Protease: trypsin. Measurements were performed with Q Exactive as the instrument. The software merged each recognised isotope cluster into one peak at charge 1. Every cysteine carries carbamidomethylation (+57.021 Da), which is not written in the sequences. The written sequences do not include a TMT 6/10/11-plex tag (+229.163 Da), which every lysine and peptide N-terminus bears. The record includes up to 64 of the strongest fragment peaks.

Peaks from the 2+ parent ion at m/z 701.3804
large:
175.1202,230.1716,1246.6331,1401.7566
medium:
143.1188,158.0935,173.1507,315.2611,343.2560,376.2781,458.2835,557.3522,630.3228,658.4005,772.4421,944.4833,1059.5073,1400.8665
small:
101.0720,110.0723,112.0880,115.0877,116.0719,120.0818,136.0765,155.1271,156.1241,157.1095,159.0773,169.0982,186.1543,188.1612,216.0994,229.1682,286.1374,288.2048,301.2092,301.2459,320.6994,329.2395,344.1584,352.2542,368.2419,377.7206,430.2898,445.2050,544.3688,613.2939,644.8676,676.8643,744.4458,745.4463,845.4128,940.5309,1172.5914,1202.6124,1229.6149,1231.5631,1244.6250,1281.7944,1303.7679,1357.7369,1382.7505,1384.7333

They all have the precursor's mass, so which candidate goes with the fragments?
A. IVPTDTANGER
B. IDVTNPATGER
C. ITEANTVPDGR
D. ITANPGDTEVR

B
b and y ions matched: 3 for A, 11 for B, 3 for C and 3 for D.

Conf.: confident, 99%
What each peak is: 175.1202 y1; 630.3228 y6; 845.4128 y8; 944.4833 y9; 1059.5073 y10; 343.2560 b1; 458.2835 b2; 557.3522 b3; 658.4005 b4; 772.4421 b5; 940.5309 b7; 157.1095 y1-18; 158.0935 y1-17; 344.1584 y3-17; 445.2050 y4-17; 613.2939 y6-17; 315.2611 a1; 430.2898 a2; 744.4458 a5; 1401.7566 parent; 112.0880 immonium R-17; 230.1716 whole tag